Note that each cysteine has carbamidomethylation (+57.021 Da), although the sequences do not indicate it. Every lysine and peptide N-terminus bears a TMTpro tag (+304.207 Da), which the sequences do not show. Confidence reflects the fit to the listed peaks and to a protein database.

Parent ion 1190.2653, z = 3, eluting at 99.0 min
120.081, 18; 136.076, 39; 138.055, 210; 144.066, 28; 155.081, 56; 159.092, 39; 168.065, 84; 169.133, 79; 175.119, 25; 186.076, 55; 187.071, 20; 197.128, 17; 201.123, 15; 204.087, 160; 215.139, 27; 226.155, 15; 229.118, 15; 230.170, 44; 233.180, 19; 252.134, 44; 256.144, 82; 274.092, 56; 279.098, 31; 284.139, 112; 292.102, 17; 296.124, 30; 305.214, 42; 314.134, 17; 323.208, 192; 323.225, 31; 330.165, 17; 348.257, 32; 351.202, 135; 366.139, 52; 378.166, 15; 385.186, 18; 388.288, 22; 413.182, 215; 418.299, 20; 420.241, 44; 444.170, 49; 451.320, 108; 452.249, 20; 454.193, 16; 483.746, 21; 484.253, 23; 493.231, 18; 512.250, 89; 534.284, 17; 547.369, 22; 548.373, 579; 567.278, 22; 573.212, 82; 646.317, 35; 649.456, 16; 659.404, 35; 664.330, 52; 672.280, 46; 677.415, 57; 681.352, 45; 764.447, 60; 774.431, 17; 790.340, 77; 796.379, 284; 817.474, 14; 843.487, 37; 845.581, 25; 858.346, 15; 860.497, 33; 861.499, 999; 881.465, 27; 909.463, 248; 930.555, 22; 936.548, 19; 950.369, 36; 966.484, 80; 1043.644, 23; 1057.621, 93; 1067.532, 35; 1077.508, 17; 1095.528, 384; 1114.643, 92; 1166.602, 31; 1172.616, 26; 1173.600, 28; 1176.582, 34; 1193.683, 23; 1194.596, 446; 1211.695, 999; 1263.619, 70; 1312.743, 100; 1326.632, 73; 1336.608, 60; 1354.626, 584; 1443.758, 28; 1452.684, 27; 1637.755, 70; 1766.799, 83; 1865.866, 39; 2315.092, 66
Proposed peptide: DNFDIGEVCPWEVYDLTPGPVPSEPK (very high, 99%)
PTMs: only the fixed ones | Chemical formula: C150[13C]14H244N32[15N]4O50S | Explained intensity: 80% | Bonds covered: 21 of 25 | Protein's organism: Rattus norvegicus | Measured neutral mass: 3567.774 Da | Residues the ladder does not order: P10-W11, Y14-L16, P20-V21
Peak labels:
451.320	y1+
548.373	y2+
677.415	y3+
764.447	y4+
861.499	y5+
1057.621	y7+
1114.643	y8+
1211.695	y9+
1312.743	y10+
420.241	b1+
534.284	b2+
681.352	b3+
796.379	b4+
909.463	b5+
966.484	b6+
1095.528	b7+
1194.596	b8+
1354.626	b9+
1637.755	b11+
1766.799	b12+
1865.866	b13+
659.404	y3-H2O+
843.487	y5-H2O+
1193.683	y9-H2O+
664.330	b3-NH3+
1077.508	b7-H2O+
1176.582	b8-H2O+
1336.608	b9-H2O+
881.465	a5+
1067.532	a7+
1166.602	a8+
1326.632	a9+
155.081	internal PG
169.133	internal PV-CO
187.071	internal GE
197.128	internal PV
201.123	internal DI-CO
215.139	internal LT
229.118	internal DI
252.134	internal PGP
256.144	internal PW-CO
279.098	internal YD
284.139	internal PW
296.124	internal PSE-H2O
314.134	internal PSE
330.165	internal DLT
351.202	internal PGPV
378.166	internal VYD
413.182	internal PWE
444.170	internal CPW
493.231	internal YDLT
512.250	internal PWEV
573.212	internal CPWE
790.340	internal PWEVYD
120.081	immonium F
136.076	immonium Y
159.092	immonium W
305.214	tag ion

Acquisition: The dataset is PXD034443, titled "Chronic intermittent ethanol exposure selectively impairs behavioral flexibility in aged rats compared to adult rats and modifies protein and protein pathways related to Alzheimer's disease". Biological source: Rattus norvegicus. The sample: material: hippocampus; time: aged (70 weeks old at start); tmt mix: ethanol gavage and water gavage rats; fraction: 19. Protein digestion was performed with trypsin. Instrument = Q Exactive HF.